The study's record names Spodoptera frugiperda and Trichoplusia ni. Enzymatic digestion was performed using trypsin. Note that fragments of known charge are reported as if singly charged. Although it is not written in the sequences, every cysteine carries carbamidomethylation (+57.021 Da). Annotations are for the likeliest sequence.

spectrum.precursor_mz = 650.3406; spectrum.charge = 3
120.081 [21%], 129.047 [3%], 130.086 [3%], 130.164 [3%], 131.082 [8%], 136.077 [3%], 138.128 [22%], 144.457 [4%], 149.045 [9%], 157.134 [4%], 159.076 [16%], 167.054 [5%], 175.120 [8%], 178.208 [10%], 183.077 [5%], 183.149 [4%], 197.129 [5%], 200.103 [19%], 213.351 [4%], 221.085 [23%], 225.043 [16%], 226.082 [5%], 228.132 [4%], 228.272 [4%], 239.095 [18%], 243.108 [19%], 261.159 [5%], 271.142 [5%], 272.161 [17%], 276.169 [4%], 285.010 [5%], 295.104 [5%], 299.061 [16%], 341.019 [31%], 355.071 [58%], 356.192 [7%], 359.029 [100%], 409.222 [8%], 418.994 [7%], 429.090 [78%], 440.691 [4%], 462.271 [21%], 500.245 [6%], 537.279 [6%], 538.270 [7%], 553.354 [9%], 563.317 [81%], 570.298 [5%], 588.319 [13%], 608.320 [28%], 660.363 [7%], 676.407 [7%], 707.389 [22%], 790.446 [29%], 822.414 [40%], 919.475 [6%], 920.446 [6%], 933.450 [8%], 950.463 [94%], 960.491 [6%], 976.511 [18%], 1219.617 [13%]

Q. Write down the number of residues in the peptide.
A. Its length is 18 residues.

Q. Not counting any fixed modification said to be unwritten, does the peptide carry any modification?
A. The answer is no.

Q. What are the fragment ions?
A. 175.120 = y1 +R; 462.271 = y4 +SSL; 563.317 = y5 +T; 676.407 = y6 +I; 790.446 = y7 +N; 976.511 = y9 +GE; 159.076 = b2 +SA; 272.161 = b3 +L; 131.082 = a2; 356.192 = int QIN; 120.081 = imm(F)

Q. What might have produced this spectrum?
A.
1) SALFAQINQGENITSSLR [very high, 99%]

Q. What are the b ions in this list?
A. b2 and b3.

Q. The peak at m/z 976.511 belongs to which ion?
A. That peak, m/z 976.511, is y9: the last 9 residues (GENITSSLR), charge 1+.